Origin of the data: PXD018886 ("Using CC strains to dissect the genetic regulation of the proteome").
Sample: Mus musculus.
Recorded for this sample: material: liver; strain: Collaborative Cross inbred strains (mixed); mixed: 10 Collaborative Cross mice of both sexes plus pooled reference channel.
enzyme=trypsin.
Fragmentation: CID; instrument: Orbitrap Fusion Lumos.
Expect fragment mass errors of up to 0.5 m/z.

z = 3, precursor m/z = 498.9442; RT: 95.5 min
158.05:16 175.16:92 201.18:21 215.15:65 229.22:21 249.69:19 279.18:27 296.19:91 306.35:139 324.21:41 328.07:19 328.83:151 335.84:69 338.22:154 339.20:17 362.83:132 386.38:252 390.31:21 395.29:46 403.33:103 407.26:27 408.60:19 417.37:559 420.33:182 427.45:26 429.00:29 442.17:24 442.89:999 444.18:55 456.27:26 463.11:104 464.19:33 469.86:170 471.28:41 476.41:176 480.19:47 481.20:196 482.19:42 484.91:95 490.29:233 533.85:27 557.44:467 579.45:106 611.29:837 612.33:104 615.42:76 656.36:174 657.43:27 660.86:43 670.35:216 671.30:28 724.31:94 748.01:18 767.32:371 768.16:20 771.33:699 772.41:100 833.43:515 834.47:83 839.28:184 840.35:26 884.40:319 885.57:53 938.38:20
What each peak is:
y1: 175.16
y4++: 306.35
b4++: 328.83
y2: 338.22
y5++: 362.83
b5++: 386.38
y6++: 420.33
b6++: 442.89
b2: 444.18
y7++: 469.86
y3-H2O: 480.19
y3-NH3: 481.20
y3-NH3 13C: 482.19
b7-H2O++: 490.29
b3: 557.44
b8++: 579.45
y4: 611.29
y4 13C: 612.33
b4: 656.36
b4 13C: 657.43
b9++: 660.86
y5: 724.31
b5: 771.33
b5 13C: 772.41
y6: 839.28
y6 13C: 840.35
b6: 884.40
b6 13C: 885.57
y7: 938.38
Call: [TMT6plex]-DVIVDLLC[Carbamidomethyl]YR, probability 0.99
Modified residues: a TMT 6/10/11-plex tag on the N-terminus and carbamidomethylation on C8 | Molecular formula: C64[13C]4H112N15[15N]O19S | Calculated mass: 1493.8115 Da | Backbone bonds with an ion: 7 of 9 | Protein: 2-oxoadipate dehydrogenase complex component E1 (Dhtkd1, A2ATU0) | Position in protein: 423-432 | Precursor neutral mass: 1493.811 Da